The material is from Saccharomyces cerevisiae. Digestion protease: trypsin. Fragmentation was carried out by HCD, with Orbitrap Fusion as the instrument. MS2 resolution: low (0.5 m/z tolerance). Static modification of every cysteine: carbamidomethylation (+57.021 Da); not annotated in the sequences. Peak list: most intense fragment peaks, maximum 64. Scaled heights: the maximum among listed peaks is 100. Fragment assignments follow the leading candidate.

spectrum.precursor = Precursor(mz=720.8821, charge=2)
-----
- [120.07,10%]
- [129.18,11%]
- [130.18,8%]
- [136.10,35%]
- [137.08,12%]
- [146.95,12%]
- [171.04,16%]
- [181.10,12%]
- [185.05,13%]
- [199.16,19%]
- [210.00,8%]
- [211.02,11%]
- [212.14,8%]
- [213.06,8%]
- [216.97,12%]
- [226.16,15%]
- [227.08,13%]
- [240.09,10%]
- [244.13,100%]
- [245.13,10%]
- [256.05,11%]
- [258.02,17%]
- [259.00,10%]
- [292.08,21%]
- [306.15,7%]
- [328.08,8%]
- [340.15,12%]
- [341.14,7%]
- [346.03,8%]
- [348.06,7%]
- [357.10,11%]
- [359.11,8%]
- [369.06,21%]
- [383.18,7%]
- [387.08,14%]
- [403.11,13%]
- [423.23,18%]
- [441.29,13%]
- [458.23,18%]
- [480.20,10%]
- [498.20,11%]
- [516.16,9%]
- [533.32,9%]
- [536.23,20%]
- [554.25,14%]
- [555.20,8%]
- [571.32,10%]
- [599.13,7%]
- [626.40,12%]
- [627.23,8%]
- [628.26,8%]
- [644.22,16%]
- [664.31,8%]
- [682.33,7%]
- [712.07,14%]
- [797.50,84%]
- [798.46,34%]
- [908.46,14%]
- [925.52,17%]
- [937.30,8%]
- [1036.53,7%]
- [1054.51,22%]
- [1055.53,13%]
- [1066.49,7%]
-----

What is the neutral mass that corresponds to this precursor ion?
Neutral mass = 2 × (m/z − 1.00728) = 1439.750 Da.

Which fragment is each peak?
* 244.13 = y2
* 797.50 = y7
* 798.46 = y7 isotope
* 1054.51 = y9
* 369.06 = b4-H2O
* 458.23 = y4
* 925.52 = y8
* 258.02 = b3
* 171.04 = b2
* 644.22 = b6
* 226.16 = y2-H2O
* 554.25 = y5-NH3
* 908.46 = y8-NH3
* 387.08 = b4
* 712.07 = precursor-H2O++
* 1055.53 = y9 isotope
* 146.95 = y1
* 340.15 = y3-NH3
* 498.20 = b5-H2O
* 357.10 = y3
* 240.09 = b3-H2O
* 571.32 = y5
* 516.16 = b5
* 359.11 = a4
* 664.31 = y12++
* 1066.49 = b10-H2O
* 1036.53 = y9-H2O
* 682.33 = y6-H2O

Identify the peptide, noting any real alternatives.
LGSEEQPEITIPK (confident)

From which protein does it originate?
Nuclear protein STH1/NPS1 (STH1, P32597), residues 36 to 48.

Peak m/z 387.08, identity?
The ion b4 accounts for m/z 387.08: the first 4 residues (LGSE), charge 1+.

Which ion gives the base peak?
m/z 244.13 is y2: the last 2 residues (PK), charge 1+.

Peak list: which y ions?
y1, y2, y3, y4, y5, y7, y8, y9 and y12.